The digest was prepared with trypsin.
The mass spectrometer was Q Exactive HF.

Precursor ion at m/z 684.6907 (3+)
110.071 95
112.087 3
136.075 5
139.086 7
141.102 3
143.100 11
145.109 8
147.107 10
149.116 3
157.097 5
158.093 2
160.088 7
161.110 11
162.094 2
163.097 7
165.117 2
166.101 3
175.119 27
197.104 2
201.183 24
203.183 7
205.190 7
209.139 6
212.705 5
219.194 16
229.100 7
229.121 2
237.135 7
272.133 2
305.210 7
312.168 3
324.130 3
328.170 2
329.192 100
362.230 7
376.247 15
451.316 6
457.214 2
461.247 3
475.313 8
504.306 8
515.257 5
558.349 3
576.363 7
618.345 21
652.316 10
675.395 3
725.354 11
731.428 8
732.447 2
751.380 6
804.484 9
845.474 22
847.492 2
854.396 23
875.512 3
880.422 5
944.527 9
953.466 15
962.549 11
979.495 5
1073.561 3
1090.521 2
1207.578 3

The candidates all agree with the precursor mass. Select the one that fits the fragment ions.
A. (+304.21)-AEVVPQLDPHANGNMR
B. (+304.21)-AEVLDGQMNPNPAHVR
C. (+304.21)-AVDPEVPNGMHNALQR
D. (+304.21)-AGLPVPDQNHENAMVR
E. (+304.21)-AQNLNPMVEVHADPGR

Choice E ((+304.21)-AQNLNPMVEVHADPGR).

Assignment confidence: 0.99
What each peak is: imm H at 110.071; imm R-NH3 at 112.087; y1-NH3 at 158.093; y1 at 175.119; int VH-CO at 209.139; int PM at 229.100; int VH at 237.135; intact tag at 305.210; y3-NH3 at 312.168; int HAD at 324.130; y3 at 329.192; b1 at 376.247; b2 at 504.306; y5 at 515.257; b3 at 618.345; y6 at 652.316; b4 at 731.428; y7 at 751.380; b5 at 845.474; y8 at 880.422; y9 at 979.495; b7 at 1073.561; y11 at 1207.578